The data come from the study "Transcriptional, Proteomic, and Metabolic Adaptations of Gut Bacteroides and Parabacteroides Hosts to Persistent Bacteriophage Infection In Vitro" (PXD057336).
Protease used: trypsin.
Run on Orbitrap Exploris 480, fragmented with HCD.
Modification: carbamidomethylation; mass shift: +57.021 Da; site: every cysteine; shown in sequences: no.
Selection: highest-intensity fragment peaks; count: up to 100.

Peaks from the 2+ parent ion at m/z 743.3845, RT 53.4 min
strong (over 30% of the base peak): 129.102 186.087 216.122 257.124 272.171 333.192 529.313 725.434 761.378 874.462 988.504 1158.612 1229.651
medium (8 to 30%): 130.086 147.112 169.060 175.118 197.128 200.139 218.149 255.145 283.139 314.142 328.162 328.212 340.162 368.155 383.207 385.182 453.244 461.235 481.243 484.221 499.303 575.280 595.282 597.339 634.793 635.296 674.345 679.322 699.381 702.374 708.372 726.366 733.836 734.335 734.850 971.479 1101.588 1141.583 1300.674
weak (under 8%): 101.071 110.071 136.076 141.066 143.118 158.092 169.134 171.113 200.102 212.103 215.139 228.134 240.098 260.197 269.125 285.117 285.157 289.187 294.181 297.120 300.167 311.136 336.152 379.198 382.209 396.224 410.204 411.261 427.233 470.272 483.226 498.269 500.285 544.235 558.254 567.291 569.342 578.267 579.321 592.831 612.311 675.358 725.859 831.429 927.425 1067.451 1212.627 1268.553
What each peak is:
mz,ion
147.112,y1
218.149,y2
461.235,y4
575.280,y5
674.345,y6
761.378,y7
874.462,y8
988.504,y9
1101.588,y10
1158.612,y11
1229.651,y12
1300.674,y13
186.087,b2
257.124,b3
328.162,b4
385.182,b5
498.269,b6
612.311,b7
129.102,y1-H2O
130.086,y1-NH3
200.139,y2-H2O
558.254,y5-NH3
971.479,y9-NH3
1141.583,y11-NH3
1212.627,y12-NH3
169.060,b2-NH3
240.098,b3-NH3
311.136,b4-NH3
368.155,b5-NH3
481.243,b6-NH3
595.282,b7-NH3
708.372,b8-NH3
158.092,a2
300.167,a4
470.272,a6
143.118,internal GL-CO
171.113,internal GL
200.102,internal AAG
228.134,internal LN
285.157,internal GLN
Peptide call: ANAAGLNISVNNEAK
Confidence in the match: 99%
Molecular formula: C61H104N20O23
Calculated monoisotopic mass: 1484.7583 Da
Error: -2.6 ppm
Matched intensity: 57%
Bonds covered: 12 of 14
Precursor neutral mass: 1484.754 Da